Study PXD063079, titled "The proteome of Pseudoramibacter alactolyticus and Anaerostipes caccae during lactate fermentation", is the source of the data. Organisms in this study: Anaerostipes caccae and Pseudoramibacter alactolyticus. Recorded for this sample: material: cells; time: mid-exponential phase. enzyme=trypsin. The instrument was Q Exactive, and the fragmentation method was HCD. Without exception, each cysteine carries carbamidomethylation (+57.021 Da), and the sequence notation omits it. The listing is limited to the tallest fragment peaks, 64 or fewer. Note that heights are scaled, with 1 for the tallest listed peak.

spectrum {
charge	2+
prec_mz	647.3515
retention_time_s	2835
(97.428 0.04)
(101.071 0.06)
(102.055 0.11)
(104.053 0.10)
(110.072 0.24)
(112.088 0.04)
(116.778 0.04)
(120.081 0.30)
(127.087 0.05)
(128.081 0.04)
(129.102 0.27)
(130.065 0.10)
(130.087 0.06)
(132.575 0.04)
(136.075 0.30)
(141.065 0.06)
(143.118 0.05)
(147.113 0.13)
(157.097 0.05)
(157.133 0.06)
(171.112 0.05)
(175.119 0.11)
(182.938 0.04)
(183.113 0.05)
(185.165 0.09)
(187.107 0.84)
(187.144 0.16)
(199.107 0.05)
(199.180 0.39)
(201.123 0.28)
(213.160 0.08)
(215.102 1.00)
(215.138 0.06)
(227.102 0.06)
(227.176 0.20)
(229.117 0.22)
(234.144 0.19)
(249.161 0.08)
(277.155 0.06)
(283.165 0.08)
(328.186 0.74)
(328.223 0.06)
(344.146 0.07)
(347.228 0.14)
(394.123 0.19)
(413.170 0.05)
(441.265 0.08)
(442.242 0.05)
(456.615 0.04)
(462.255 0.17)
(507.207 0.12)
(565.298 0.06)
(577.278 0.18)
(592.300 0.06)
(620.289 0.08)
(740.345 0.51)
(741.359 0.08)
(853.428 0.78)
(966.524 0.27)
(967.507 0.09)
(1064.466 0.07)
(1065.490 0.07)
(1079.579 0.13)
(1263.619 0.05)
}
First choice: DVLIIYDDLSK - 99%
Modified residues: none
Theoretical neutral mass: 1292.6864 Da
Error: +1.6 ppm
Backbone bonds with an ion: 9 of 10
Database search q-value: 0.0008
Source protein: ATP synthase subunit alpha (atpA, E6MDW1)
Position in protein: 253-263
Neutral mass: 1292.688 Da
Order not fixed by the main ion series: D1-V2
Peak identities: y1-H2O+ = 129.102, y1-NH3+ = 130.087, imm(Y) = 136.075, y1+ = 147.113, internal LS-H2O = 183.113, internal VL-CO = 185.165, a2+ = 187.107, internal LI-CO = 199.180, internal LS = 201.123, internal VL = 213.160, b2+ = 215.102, internal LI = 227.176, internal DL = 229.117, y2+ = 234.144, internal IY-CO = 249.161, internal IY = 277.155, b3+ = 328.186, internal DDL = 344.146, y3+ = 347.228, internal YDD = 394.123, b4+ = 441.265, y4+ = 462.255, internal IYDD = 507.207, y5+ = 577.278, y6+ = 740.345, y7+ = 853.428